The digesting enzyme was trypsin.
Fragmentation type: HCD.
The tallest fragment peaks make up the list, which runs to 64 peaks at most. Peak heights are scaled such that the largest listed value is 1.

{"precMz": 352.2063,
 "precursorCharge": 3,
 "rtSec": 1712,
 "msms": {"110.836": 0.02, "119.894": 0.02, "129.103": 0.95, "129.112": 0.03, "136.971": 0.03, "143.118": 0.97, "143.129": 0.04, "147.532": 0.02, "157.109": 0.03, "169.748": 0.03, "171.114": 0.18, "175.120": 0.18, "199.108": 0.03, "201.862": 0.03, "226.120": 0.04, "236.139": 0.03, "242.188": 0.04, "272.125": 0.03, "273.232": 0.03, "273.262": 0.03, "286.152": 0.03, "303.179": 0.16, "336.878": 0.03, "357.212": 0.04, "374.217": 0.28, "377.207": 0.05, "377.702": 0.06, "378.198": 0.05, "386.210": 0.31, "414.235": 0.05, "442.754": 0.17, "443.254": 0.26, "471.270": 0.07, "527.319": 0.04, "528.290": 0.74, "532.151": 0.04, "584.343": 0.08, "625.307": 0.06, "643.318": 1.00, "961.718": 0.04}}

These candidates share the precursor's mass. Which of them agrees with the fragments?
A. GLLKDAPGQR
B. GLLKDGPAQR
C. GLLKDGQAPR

Choice B, GLLKDGPAQR.

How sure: 0.99
Peak annotations: [(175.120, "y1"), (303.179, "y2"), (374.217, "y3"), (471.270, "y4"), (236.139, "y4^2+"), (528.290, "y5"), (643.318, "y6"), (386.210, "y7^2+"), (442.754, "y8^2+"), (171.114, "b2"), (527.319, "b5"), (584.343, "b6"), (157.109, "y1-H2O"), (286.152, "y2-NH3"), (625.307, "y6-H2O"), (377.207, "y7-H2O^2+"), (377.702, "y7-NH3^2+"), (143.118, "a2"), (226.120, "int(GPA)"), (242.188, "int(LK)"), (357.212, "int(LKD)"), (414.235, "int(LKDG)")]